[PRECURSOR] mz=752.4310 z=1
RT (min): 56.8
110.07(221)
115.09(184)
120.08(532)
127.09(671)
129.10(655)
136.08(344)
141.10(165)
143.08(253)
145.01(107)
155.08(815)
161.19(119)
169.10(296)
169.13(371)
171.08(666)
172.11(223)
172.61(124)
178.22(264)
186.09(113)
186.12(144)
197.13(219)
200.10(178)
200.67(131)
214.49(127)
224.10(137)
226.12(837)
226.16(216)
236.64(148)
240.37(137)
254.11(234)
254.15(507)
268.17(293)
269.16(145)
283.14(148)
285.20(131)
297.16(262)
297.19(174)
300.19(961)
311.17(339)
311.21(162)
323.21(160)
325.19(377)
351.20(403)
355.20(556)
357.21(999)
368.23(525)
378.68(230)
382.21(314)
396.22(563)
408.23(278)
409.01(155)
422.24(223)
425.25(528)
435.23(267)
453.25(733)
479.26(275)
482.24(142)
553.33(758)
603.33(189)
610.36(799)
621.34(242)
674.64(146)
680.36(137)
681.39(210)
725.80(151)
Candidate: AAGPVGPAL
How sure: near certain
Modifications: none; Theoretical neutral mass: 751.4228 Da; Mass error: +1.2 ppm; Bonds covered: 7 of 8; Protein match: Phosphatidylinositol 3-kinase regulatory subunit beta (PIK3R2, O00459); Location: 201-209; Protein's organism: Homo sapiens; Order taken from the database: P7-A8
Marked peaks:
110.07(221) (unknown)
115.09(184) (a2)
120.08(532) (unknown)
127.09(671) (unknown)
129.10(655) (unknown)
136.08(344) (unknown)
141.10(165) (unknown)
143.08(253) (b2)
145.01(107) (unknown)
155.08(815) (unknown)
161.19(119) (unknown)
169.10(296) (unknown)
169.13(371) (unknown)
171.08(666) (unknown)
172.11(223) (a3)
172.61(124) (unknown)
178.22(264) (unknown)
186.09(113) (unknown)
186.12(144) (unknown)
197.13(219) (unknown)
200.10(178) (b3)
200.67(131) (unknown)
214.49(127) (unknown)
224.10(137) (unknown)
226.12(837) (int(AGP))
226.16(216) (unknown)
236.64(148) (unknown)
240.37(137) (unknown)
254.11(234) (unknown)
254.15(507) (int(GPV))
268.17(293) (unknown)
269.16(145) (a4)
283.14(148) (unknown)
285.20(131) (unknown)
297.16(262) (b4)
297.19(174) (unknown)
300.19(961) (y3)
311.17(339) (int(GPVG))
311.21(162) (unknown)
323.21(160) (unknown)
325.19(377) (int(AGPV))
351.20(403) (int(PVGP))
355.20(556) (unknown)
357.21(999) (y4)
368.23(525) (a5)
378.68(230) (unknown)
382.21(314) (unknown)
396.22(563) (b5)
408.23(278) (unknown)
409.01(155) (unknown)
422.24(223) (int(PVGPA))
425.25(528) (a6)
435.23(267) (b6-H2O)
453.25(733) (b6)
479.26(275) (unknown)
482.24(142) (unknown)
553.33(758) (y6)
603.33(189) (b8-H2O)
610.36(799) (y7)
621.34(242) (b8)
674.64(146) (unknown)
680.36(137) (unknown)
681.39(210) (y8)
725.80(151) (unknown)

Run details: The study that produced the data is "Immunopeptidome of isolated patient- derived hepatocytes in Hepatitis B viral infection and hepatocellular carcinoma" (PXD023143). The sample analysed here came from Homo sapiens. The sample: extract: HLA-I bound peptides (immunoprecipitation). No protease digestion was performed before the peptides were measured. Fragment spectra were generated by HCD and measured on Orbitrap Fusion Lumos.